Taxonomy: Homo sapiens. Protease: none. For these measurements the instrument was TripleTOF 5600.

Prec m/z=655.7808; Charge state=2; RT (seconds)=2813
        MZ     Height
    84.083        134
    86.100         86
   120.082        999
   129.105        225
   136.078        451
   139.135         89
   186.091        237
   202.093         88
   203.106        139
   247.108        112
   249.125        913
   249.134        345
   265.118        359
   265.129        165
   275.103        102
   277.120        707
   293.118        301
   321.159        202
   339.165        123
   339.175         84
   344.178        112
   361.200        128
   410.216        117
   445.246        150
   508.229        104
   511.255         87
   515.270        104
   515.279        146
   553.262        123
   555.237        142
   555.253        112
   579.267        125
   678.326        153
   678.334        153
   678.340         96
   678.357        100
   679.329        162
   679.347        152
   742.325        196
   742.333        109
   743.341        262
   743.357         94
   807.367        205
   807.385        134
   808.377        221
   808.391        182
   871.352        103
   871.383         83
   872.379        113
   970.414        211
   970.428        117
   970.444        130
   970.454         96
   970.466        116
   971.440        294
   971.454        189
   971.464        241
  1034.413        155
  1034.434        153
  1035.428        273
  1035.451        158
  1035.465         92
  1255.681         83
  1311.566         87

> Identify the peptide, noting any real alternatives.
FEYEYAM[Oxidation]RW
ID confidence: 99%
Lower-ranked matches: nothing close

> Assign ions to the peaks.
y2 361.200, y3 508.229, y4 579.267, y5 742.333, y6 871.383, y7 1034.434, b2 277.120, y2-NH3 344.178, y4-CH4SO 515.270, y5-CH4SO 678.334, y7-CH4SO 970.444, a2 249.125, immonium F 120.082, immonium Y 136.078

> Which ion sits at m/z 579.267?
m/z 579.267, ion y4, the last 4 residues (AMRW), charge 1+.

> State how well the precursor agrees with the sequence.
We calculate m/z 655.7792, so the error is +2.5 ppm.

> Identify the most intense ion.
m/z 120.082 = immonium F; the immonium ion of phenylalanine.

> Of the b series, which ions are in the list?
b2.